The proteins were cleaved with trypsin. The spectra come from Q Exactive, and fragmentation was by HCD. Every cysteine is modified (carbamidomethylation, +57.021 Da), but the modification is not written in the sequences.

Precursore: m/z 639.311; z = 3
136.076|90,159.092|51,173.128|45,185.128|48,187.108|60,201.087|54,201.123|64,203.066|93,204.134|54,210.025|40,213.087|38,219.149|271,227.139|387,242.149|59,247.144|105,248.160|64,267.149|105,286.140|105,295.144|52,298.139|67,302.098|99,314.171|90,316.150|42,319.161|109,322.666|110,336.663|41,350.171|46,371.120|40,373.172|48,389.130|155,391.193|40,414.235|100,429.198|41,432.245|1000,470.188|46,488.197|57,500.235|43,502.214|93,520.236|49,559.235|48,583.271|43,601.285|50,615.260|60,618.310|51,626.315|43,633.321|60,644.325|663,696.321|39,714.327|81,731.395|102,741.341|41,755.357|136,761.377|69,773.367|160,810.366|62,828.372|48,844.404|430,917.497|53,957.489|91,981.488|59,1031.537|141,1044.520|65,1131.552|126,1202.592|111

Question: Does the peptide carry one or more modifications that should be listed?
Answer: Yes. The peptide carries the following: acetylation on the N-terminus.

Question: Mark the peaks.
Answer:
  248.160 y2
  432.245 y4
  644.325 y6
  322.666 y6++
  773.367 y7
  844.404 y8
  957.489 y9
  1044.520 y10
  1131.552 y11
  1202.592 y12
  227.139 b2
  314.171 b3
  429.198 b4
  500.235 b5
  615.260 b6
  714.327 b7
  414.235 y4-H2O
  626.315 y6-H2O
  755.357 y7-H2O
  696.321 b7-H2O
  173.128 LS-CO internal
  185.128 LA internal
  201.087 AE internal
  201.123 LS internal
  203.066 SD internal
  213.087 PD internal
  286.140 ADV internal
  298.139 AEP internal
  302.098 DAD internal
  316.150 LSD internal
  373.172 DVAS internal
  389.130 SDAD internal

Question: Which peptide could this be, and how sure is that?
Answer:
  (ac)-ALSDADVASSLAEPDPSTK (99%)

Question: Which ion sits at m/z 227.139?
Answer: The annotation at m/z 227.139 is b2, which stands for the first 2 residues (AL), charge 1+.